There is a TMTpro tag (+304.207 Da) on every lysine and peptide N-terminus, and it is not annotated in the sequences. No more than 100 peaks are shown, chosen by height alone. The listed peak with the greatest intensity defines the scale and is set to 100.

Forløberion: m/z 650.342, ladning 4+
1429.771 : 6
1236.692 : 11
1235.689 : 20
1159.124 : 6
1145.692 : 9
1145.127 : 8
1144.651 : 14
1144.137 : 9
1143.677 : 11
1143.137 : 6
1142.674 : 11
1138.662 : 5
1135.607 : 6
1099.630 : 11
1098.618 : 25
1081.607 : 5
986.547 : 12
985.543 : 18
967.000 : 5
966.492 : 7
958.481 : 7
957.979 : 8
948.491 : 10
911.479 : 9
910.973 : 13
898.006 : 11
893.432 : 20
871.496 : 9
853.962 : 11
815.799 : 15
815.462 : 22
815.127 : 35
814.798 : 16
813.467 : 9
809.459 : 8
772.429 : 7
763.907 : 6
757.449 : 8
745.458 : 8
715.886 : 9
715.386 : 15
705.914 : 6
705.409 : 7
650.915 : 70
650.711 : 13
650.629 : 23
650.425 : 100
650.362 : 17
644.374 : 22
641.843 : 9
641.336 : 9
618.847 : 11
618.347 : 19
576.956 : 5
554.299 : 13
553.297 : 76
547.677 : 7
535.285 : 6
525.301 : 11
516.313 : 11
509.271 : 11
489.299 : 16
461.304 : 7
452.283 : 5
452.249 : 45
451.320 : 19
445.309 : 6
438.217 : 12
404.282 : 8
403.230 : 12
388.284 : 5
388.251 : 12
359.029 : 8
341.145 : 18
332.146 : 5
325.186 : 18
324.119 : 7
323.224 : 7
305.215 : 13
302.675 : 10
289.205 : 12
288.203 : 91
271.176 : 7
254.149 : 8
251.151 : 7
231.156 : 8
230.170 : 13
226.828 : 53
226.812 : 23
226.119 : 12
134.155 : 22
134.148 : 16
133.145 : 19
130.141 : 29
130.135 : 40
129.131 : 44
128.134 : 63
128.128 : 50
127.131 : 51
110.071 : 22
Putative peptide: M[Oxidation]TPQDYIGHHLNNLQLDLR, 0.99
Modified residues: oxidation on M1 | Molecular formula: C107[13C]7H181N31[15N]2O34S | Share of listed intensity explained: 56% | Backbone bonds with an ion: 14 of 18 | Neutral mass: 2597.339 Da | Order taken from the database: P3-Q4, Y6-I7, G8-H9, L18-R19
Ion assignments: 288.203 -> y(2), 403.230 -> y(3), 516.313 -> y(4), 644.374 -> y(5), 757.449 -> y(6), 871.496 -> y(7), 985.543 -> y(8), 1098.618 -> y(9), 1235.689 -> y(10), 618.347 -> y(10)++, 1429.771 -> y(12), 715.386 -> y(12)++, 910.973 -> y(15)++, 452.249 -> b(1), 553.297 -> b(2), 893.432 -> b(5), 271.176 -> y(2)-NH3, 1081.607 -> y(9)-NH3, 966.492 -> y(16)-NH3++, 489.299 -> b(2)-CH4SO, 535.285 -> b(2)-H2O, 525.301 -> a(2), 226.119 -> internal PQ, 251.151 -> internal HL, 332.146 -> internal GHH, 341.145 -> internal PQD, 110.071 -> immonium H, 305.215 -> tag ion, 127.131 -> tag reporter, 128.128 -> tag reporter, 128.134 -> tag reporter, 129.131 -> tag reporter, 130.135 -> tag reporter, 130.141 -> tag reporter, 133.145 -> tag reporter, 134.148 -> tag reporter, 134.155 -> tag reporter, 289.205 -> y(2) iso1, 554.299 -> b(2) iso1, 618.847 -> y(10)++ iso1, 715.886 -> y(12)++ iso1, 911.479 -> y(15)++ iso1, 967.000 -> y(16)-NH3++ iso1, 986.547 -> y(8) iso1, 1099.630 -> y(9) iso1, 1236.692 -> y(10) iso1

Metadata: Digestion of the proteins employed trypsin. The mass spectrometer used for acquisition was Orbitrap Fusion Lumos.